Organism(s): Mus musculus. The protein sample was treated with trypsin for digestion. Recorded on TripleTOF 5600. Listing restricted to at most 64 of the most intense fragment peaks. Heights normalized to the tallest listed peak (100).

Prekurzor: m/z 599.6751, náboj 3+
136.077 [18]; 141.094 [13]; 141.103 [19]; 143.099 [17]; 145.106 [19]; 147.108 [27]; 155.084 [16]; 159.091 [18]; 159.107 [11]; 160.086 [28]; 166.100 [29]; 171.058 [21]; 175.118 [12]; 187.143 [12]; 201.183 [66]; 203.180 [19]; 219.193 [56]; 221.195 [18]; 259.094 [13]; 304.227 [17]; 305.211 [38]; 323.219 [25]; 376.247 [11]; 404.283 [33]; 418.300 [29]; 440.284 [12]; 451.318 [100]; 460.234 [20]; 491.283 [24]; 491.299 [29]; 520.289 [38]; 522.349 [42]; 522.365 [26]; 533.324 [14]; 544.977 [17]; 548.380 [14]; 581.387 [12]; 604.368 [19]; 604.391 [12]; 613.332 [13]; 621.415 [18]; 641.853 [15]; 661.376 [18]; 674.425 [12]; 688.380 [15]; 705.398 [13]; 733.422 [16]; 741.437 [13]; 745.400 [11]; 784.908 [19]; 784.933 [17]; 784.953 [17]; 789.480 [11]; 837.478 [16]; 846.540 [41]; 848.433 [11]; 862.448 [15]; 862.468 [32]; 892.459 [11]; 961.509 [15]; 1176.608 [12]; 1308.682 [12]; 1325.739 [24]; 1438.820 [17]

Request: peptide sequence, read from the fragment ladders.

Converting the precursor at m/z 599.6751 (3+) to neutral mass gives 1796.003 Da.

y ladder, read from the C-terminal end, beginning with water plus a proton (19.018):
y1 451.318: +432.300 = K(+304.21)
y2 522.349: +71.031 = A
y3 621.415: +99.066 = V
Beyond the last y ion, up to the whole peptide (MH+): 1175.60 = residues left unassigned

From a start of one proton (1.007), the b ions read from the N-terminal end:
b1 491.299: +490.292 = W with the terminal +304.21
b2 604.368: +113.069 = L/I
b3 733.422: +129.054 = E
b4 862.468: +129.046 = E
b 1176.608: +314.140 = perhaps Q + W (order unknown)
The last b ion falls 602.39 short of MH+ minus water, which corresponds to residues left unassigned

These singly charged ions give only part of the sequence: [iTRAQ8plex]-WLEE<314.140>VAK[iTRAQ8plex]. Mass does not tell L from I, so L stands for either.

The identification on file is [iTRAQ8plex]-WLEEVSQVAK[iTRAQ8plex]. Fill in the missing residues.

314.140 Da is VSQ, whose residues add up to 314.159.
Total: 1796.029 Da calculated, 1796.003 Da from the precursor.

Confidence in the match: 0.90
Labelled peaks: 159.091 = immonium W, 305.211 = cleaved tag, 451.318 = y1, 491.299 = b1, 522.349 = y2, 604.368 = b2, 604.391 = y3-NH3, 621.415 = y3, 733.422 = b3, 862.468 = b4, 961.509 = b5, 1176.608 = b7